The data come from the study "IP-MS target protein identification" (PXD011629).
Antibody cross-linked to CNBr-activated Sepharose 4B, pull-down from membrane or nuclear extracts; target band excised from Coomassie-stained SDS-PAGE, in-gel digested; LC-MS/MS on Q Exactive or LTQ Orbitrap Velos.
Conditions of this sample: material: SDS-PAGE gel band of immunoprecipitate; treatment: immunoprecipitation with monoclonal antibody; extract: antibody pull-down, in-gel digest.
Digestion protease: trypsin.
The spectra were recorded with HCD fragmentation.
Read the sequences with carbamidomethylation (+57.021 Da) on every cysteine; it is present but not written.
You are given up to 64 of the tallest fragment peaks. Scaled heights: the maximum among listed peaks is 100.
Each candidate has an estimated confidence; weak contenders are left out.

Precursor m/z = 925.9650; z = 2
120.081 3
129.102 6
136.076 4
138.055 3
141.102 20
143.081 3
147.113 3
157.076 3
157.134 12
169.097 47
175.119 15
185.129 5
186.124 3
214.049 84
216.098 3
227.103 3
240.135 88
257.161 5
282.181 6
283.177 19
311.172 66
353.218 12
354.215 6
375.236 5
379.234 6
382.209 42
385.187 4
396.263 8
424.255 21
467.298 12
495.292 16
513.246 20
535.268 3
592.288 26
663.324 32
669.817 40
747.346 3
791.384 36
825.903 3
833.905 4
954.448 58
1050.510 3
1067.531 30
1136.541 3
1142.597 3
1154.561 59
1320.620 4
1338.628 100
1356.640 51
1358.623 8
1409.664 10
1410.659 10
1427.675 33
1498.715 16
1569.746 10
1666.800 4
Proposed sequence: ALPAAAW[+15.9949]SLYQAGCSLR
Chance of being right: 90%
Calculated mass: 1849.9145 Da
Intensity explained: 80%
Cleavages seen: 14 of 16
From protein: Ribosomal oxygenase 1 (RIOX1, Q9H6W3)
Species: Homo sapiens
Assignments: [(175.119, "y(1)"), (375.236, "y(3)"), (535.268, "y(4)"), (592.288, "y(5)"), (663.324, "y(6)"), (791.384, "y(7)"), (954.448, "y(8)"), (1067.531, "y(9)"), (1154.561, "y(10)"), (1356.640, "y(11)"), (1427.675, "y(12)"), (1498.715, "y(13)"), (1569.746, "y(14)"), (1666.800, "y(15)"), (833.905, "y(15)^2+"), (185.129, "b(2)"), (282.181, "b(3)"), (353.218, "b(4)"), (424.255, "b(5)"), (495.292, "b(6)"), (1050.510, "y(9)-NH3"), (1338.628, "y(11)-H2O"), (669.817, "y(11)-H2O^2+"), (1409.664, "y(12)-H2O"), (1410.659, "y(12)-NH3"), (157.134, "a(2)"), (396.263, "a(5)"), (467.298, "a(6)"), (141.102, "int. PA-CO"), (143.081, "int. AA"), (169.097, "int. PA"), (240.135, "int. PAA"), (311.172, "int. PAAA"), (513.246, "int. PAAAW[+15.9949]"), (136.076, "Y immonium")]